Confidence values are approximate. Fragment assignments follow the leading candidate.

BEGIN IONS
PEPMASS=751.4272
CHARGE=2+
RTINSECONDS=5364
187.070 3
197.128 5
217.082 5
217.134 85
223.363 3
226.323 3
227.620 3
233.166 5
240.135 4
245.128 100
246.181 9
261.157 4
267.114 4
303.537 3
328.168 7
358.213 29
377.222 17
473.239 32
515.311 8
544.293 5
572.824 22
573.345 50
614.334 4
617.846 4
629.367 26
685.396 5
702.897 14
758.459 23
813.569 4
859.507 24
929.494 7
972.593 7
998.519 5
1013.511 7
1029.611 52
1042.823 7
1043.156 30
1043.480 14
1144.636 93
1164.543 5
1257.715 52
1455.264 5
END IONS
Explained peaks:
246.181,y2+
377.222,y3+
573.345,y5+
758.459,y7+
859.507,y8+
972.593,y9+
1029.611,y10+
515.311,y10++
1144.636,y11+
572.824,y11++
1257.715,y12+
629.367,y12++
702.897,y13++
245.128,b2+
358.213,b3+
473.239,b4+
217.134,a2+
197.128,int PV
233.166,int FL-CO
261.157,int FL
328.168,int PVM
Peptide candidates:
#1 PFLN(+0.98)GLTGKPVMVK, probability 0.99
Formula: C70H116N16O18S
Monoisotopic mass: 1500.8374 Da
Precursor error: +1.6 ppm
Share of listed intensity explained: 84%
Cleavages seen: 10 of 13
Observed mass: 1500.840 Da

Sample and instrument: This sample is of Homo sapiens origin. The sample: run type: fraction series; material: cell lysate tryptic digest; method: 2D SCX-RP UHPLC-MS/MS, long gradients; fraction: SCX 50 mM salt step. Protease used: trypsin. The spectra were recorded with HCD fragmentation.